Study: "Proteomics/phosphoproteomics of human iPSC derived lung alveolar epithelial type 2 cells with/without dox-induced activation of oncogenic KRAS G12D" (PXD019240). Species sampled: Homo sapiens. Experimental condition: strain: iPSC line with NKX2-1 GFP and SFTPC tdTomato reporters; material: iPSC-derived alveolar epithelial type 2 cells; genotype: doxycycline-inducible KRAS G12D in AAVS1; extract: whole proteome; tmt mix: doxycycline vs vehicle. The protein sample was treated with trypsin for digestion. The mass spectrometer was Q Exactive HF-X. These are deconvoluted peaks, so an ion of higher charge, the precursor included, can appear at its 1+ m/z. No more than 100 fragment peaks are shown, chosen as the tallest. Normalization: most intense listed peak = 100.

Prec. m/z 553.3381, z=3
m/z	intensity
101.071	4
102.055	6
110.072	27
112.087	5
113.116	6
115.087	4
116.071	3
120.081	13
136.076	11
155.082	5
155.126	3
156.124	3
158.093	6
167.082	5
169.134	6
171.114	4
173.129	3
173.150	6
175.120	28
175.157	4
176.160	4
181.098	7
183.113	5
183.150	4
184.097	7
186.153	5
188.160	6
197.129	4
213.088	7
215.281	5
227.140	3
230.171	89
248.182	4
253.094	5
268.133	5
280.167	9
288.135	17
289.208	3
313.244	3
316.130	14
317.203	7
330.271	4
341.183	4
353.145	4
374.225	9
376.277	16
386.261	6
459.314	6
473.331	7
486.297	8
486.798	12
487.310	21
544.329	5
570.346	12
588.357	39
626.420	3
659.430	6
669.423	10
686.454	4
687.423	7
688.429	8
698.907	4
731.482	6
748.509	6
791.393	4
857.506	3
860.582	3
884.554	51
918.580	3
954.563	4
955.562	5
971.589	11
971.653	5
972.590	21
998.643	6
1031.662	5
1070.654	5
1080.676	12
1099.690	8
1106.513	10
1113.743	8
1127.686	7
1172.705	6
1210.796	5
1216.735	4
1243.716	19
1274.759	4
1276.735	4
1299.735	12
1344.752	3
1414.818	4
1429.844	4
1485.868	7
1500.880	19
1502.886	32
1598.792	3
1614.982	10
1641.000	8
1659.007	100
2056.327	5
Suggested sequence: (+229.16)-SGLTVPTSPK(+229.16)GR
Posterior probability: 99%
Formula: C67[13C]8H130N18[15N]2O21
Intensity explained: 27%
Bond coverage: 7 of 11
From protein: Programmed cell death protein 4 (PDCD4, Q53EL6)
Location: 87-98
Species: Homo sapiens
Precursor neutral mass: 1656.992 Da
Order not shown by the fragments: P6-S8, P9-G11
Identified fragments: 112.09 (immonium R-NH3), 158.09 (y1-NH3), 175.12 (y1), 230.17 (cleaved tag), 289.21 (a1), 317.20 (b1), 374.23 (b2), 459.31 (a3), 486.30 (y7 2+), 487.31 (b3), 570.35 (b4-H2O), 588.36 (b4), 659.43 (a5), 686.45 (y4), 687.42 (b5), 857.51 (y6-NH3), 971.59 (y7), 1070.65 (y8)